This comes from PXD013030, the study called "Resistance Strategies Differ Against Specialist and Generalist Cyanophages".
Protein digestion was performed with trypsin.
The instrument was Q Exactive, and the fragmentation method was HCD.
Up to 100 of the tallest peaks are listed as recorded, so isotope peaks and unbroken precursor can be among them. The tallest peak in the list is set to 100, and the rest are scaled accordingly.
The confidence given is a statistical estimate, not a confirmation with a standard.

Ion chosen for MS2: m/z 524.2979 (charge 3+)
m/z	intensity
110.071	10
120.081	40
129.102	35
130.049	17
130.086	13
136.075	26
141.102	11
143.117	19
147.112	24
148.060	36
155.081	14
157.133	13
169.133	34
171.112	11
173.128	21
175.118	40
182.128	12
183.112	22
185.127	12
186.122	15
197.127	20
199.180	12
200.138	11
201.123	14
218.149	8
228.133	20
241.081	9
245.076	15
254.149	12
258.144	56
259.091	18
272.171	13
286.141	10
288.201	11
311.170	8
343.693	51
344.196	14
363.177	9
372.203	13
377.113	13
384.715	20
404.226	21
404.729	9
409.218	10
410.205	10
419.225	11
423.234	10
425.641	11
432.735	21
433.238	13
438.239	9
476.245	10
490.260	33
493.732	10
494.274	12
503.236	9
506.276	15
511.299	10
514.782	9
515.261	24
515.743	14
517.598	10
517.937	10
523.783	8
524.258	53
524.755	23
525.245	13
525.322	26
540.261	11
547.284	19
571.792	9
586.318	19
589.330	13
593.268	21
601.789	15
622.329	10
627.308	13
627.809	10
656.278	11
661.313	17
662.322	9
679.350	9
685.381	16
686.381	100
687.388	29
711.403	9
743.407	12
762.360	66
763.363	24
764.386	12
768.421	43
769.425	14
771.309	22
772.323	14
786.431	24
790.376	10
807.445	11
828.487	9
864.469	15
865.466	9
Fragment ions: [(147.11, "y1"), (419.23, "y5"), (490.26, "y6"), (589.33, "y7"), (686.38, "y8"), (343.69, "y8++"), (258.14, "b4++"), (586.32, "b5"), (685.38, "b6"), (786.43, "b7"), (129.10, "y1-H2O"), (130.09, "y1-NH3"), (768.42, "b7-H2O"), (384.72, "b7-H2O++"), (228.13, "internal VAG"), (344.20, "y8++ 13C"), (687.39, "y8 13C"), (769.43, "b7-H2O 13C")]
Ranking: {"K(cam)SLEAVTVPVAGGASK": "medium, 65%", "(cam)-KSLEAVTVPVAGGASK": "very low, 15%", "KSLE(cam)AVTVPVAGGASK": "very low, 5%"}
Same sequence; the site is what is uncertain.